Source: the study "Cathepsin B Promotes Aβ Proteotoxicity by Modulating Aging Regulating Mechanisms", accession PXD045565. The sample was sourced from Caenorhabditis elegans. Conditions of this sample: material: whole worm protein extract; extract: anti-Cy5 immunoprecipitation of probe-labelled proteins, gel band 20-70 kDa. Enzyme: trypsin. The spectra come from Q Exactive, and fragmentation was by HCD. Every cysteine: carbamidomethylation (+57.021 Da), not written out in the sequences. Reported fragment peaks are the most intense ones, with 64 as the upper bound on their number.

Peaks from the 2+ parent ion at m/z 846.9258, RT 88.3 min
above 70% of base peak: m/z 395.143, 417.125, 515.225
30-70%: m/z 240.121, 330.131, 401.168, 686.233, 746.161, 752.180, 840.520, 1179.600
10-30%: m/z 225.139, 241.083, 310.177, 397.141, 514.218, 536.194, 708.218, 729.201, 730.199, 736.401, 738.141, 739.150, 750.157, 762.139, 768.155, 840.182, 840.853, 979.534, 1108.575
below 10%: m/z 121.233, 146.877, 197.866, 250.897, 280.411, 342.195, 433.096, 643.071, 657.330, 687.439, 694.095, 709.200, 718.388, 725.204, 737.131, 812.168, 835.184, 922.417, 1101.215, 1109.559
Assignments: 241.083: b2-H2O; 310.177: y2; 330.131: b3; 401.168: b4; 736.401: y7; 979.534: y9; 1108.575: y10; 1109.559: b11-H2O; 1179.600: y11
Proposed sequence: [Acetyl]-TDAAIAEKDLGNAAYK [strong]
Modified residues: acetylation on the N-terminus
Calculated mass: 1691.8366 Da
Explained intensity: 19%
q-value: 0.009
Source protein: Stress-induced-phosphoprotein 1 (sti-1, O16259)
Protein's organism: Caenorhabditis elegans
Order taken from the database: T1-A3, K8-D9, L10-A14, Y15-K16